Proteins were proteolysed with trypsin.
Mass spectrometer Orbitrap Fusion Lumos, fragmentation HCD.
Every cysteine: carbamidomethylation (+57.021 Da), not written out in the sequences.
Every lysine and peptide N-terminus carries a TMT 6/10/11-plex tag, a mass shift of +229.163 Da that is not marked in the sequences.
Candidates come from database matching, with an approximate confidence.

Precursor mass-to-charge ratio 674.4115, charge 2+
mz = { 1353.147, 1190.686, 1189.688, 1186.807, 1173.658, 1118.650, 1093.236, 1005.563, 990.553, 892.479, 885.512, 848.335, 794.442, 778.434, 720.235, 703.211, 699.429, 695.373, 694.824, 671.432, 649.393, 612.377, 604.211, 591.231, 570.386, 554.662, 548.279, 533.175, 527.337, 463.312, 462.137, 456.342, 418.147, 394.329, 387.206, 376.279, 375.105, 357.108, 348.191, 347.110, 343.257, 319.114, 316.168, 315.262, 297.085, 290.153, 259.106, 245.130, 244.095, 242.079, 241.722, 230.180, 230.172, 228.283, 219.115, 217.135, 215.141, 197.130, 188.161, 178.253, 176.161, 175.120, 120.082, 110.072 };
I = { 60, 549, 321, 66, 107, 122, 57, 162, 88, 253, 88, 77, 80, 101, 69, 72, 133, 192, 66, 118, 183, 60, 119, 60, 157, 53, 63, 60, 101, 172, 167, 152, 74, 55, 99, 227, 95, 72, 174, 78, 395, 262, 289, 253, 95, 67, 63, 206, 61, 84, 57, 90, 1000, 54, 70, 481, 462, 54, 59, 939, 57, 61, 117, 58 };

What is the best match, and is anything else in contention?
LLNEWSK
Est. probability: 99%

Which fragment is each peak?
376.279 [y1], 463.312 [y2], 649.393 [y3], 778.434 [y4], 892.479 [y5], 1005.563 [y6], 343.257 [b1], 456.342 [b2], 570.386 [b3], 699.429 [b4], 885.512 [b5], 315.262 [a1], 671.432 [a4], 230.172 [whole tag]

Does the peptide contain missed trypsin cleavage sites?
No.

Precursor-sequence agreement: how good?
From the calculated m/z, 674.4055, an error of +8.9 ppm follows.

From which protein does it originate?
Trigger factor domain protein (Dhaf_0732, B8FW10), residues 36 to 42.